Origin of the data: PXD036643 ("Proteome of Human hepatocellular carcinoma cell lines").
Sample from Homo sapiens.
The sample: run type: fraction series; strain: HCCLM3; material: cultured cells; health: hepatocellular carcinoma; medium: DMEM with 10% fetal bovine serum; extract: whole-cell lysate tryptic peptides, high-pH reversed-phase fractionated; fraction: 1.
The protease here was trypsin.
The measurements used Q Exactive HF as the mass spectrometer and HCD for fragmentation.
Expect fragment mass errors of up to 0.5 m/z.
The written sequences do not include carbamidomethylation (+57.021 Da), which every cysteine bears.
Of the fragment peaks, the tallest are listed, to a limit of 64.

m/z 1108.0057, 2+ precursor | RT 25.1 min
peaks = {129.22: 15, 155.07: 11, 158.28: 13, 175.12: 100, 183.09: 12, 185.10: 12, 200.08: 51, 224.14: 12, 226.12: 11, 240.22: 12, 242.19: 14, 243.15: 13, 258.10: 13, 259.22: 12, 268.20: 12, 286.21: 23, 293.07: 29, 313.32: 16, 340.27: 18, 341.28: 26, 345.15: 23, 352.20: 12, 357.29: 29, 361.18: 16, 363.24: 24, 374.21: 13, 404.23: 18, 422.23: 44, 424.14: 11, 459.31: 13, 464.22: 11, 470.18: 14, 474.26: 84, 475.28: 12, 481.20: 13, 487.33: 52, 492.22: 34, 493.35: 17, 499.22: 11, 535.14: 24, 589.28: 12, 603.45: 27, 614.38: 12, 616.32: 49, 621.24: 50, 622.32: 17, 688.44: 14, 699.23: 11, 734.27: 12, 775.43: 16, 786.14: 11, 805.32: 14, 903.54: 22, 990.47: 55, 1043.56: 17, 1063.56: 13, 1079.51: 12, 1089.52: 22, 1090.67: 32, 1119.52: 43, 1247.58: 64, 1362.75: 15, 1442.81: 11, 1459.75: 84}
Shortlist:
  GPSAGEQEPDKESGASVDEVAR | 99%
Elemental formula: C89H143N27O39 | Calculated mass: 2214.0036 Da | Precursor error: -3.1 ppm | Bonds covered: 15 of 21 | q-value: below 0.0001 | Protein's organism: Homo sapiens | Neutral mass: 2213.997 Da | Residues whose order the peaks leave open: G1-P2, A4-E6, Q7-E8, G14-A15, V20-A21
Identified fragments: 175.12 = y1, 345.15 = y3, 474.26 = y4, 589.28 = y5, 688.44 = y6, 775.43 = y7, 903.54 = y9, 990.47 = y10, 1119.52 = y11, 1247.58 = y12, 1362.75 = y13, 1459.75 = y14, 155.07 = b2, 242.19 = b3, 499.22 = b6, 224.14 = b3-18, 352.20 = b5-18, 481.20 = b6-18, 1079.51 = y21^2 or b11-17, 475.28 = y4+i